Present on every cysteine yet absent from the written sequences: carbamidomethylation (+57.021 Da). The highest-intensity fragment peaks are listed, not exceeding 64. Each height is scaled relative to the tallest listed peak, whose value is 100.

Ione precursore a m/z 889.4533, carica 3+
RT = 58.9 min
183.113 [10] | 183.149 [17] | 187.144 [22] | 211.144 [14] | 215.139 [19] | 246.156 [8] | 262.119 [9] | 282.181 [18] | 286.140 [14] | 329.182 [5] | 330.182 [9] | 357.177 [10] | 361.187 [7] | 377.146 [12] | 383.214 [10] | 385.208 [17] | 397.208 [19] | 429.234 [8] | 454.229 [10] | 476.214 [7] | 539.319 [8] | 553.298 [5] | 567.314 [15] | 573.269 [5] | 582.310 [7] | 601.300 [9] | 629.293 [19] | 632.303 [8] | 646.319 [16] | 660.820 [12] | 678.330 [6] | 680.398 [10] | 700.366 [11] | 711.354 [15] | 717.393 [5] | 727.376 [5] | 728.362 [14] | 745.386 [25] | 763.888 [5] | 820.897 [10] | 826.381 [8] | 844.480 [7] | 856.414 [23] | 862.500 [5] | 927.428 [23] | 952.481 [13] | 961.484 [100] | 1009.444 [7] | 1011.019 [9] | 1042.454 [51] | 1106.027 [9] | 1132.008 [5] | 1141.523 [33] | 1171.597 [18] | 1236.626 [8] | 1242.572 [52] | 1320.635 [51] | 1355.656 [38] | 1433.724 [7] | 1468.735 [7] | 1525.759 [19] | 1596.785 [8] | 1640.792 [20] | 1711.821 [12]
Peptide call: VGLDFNVPIAN(+0.98)GILTVDTDEQAHAR, probability 0.98
Mods: deamidation on N11 | Elemental formula: C116H184N32O40 | Explained intensity: 78% | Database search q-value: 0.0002 | Protein match: 6,7-dimethyl-8-ribityllumazine synthase (ribH, Q0K7T9) | Residues: 105-129
Explained peaks: 246.156 -> y2 +AR, 383.214 -> y3 +H, 582.310 -> y5 +QA, 711.354 -> y6 +E, 826.381 -> y7 +D, 927.428 -> y8 +T, 1042.454 -> y9 +D, 1141.523 -> y10 +V, 1242.572 -> y11 +T, 1355.656 -> y12 +L, 678.330 -> y12²⁺, 1468.735 -> y13 +I, 1525.759 -> y14 +G, 1640.792 -> y15 +N(+0.98), 820.897 -> y15²⁺, 1711.821 -> y16 +A, 856.414 -> y16²⁺, 961.484 -> y18²⁺ +PI, 1011.019 -> y19²⁺ +V, 385.208 -> b4, 646.319 -> b6 +FN, 745.386 -> b7 +V, 952.481 -> y18-H2O²⁺, 629.293 -> b6-NH3, 727.376 -> b7-H2O, 728.362 -> b7-NH3, 717.393 -> a7, 183.149 -> internal-PI-CO, 187.144 -> internal-LT-CO, 211.144 -> internal-PI, 215.139 -> internal-LT, 262.119 -> internal-FN, 282.181 -> internal-PIA, 286.140 -> internal-GLD, 357.177 -> internal-IAN(+0.98)G, 361.187 -> internal-FNV, 377.146 -> internal-DFN, 397.208 -> internal-PIAN(+0.98), 429.234 -> internal-LTVD, 454.229 -> internal-PIAN(+0.98)G, 476.214 -> internal-DFNV, 567.314 -> internal-PIAN(+0.98)GI

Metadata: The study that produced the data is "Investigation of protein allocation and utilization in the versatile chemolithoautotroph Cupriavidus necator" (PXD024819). Sampled organism(s): Cupriavidus necator H16. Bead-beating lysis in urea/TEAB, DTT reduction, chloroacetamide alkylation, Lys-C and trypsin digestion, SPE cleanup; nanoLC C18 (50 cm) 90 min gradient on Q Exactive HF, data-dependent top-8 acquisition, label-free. The sample: strain: H16 (DSM 428); genome: GCA_000009285.2; material: whole cells; setting: chemostat steady state; medium: minimal medium, ammonium limitation (fructose carbon source); dilution rate: 0.25 per hour. enzyme=trypsin. Fragment spectra were generated by HCD and measured on Q Exactive HF.